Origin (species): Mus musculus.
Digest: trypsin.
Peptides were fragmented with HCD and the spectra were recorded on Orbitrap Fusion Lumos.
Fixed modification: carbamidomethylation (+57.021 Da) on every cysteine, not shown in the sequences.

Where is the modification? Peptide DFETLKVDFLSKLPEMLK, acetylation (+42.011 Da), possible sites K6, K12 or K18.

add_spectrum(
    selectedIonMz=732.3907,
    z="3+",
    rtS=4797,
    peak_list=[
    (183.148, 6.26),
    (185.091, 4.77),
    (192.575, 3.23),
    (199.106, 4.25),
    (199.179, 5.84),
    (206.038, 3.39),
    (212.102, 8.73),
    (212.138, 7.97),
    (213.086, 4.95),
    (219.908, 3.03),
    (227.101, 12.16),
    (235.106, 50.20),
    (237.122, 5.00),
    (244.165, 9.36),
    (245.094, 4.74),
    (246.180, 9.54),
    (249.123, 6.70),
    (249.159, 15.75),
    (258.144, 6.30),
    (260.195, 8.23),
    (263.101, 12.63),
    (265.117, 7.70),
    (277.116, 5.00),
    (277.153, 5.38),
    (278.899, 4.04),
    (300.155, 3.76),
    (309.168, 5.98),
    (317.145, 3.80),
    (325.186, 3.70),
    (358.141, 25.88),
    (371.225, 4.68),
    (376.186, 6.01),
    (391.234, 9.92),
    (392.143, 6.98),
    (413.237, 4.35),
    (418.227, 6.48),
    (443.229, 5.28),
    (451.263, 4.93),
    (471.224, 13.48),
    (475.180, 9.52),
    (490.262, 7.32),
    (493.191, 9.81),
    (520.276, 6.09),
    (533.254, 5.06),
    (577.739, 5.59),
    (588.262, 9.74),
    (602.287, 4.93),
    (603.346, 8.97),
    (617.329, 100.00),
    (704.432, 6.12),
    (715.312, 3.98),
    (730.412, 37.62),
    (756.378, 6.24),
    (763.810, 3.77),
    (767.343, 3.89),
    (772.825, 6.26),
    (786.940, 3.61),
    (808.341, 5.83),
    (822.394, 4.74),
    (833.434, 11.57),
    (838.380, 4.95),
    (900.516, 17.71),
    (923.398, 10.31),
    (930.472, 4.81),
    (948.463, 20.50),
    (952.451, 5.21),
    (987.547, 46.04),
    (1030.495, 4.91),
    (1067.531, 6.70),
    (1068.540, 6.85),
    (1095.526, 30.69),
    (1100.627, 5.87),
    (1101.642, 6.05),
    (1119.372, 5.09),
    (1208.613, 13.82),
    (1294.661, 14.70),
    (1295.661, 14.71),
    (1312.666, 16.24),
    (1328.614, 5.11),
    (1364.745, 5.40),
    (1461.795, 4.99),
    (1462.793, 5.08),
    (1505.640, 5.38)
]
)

Site = K12; peptide = DFETLKVDFLSK(+42.01)LPEMLK. Supporting ion data: b8 at 948.463, y8 at 987.547 and b9 at 1095.526. Fit: K12, not K6. Checked against y3 at 391.234, y5 at 617.329 and y6 at 730.412: K12 fits, no fit for K18.

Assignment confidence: strong
Marked peaks: 199.106 -> int(PE-CO); 227.101 -> int(PE); 235.106 -> a2; 245.094 -> b2-H2O; 249.123 -> int(FE-CO); 258.144 -> int(SK(+42.01)); 260.195 -> y2; 263.101 -> b2; 277.116 -> int(FE); 309.168 -> y5++; 358.141 -> int(PEM); 371.225 -> int(LSK(+42.01)); 376.186 -> int(DFL); 391.234 -> y3; 392.143 -> b3; 471.224 -> int(LPEM); 475.180 -> b4-H2O; 490.262 -> int(KVDF); 493.191 -> b4; 520.276 -> y4; 588.262 -> b5-H2O; 617.329 -> y5; 730.412 -> y6; 786.940 -> y13-NH3++; 833.434 -> b7; 900.516 -> y7; 948.463 -> b8; 987.547 -> y8; 1067.531 -> a9; 1068.540 -> a9 M+1; 1095.526 -> b9; 1100.627 -> y9; 1208.613 -> b10; 1461.795 -> y12; 1462.793 -> y12 M+1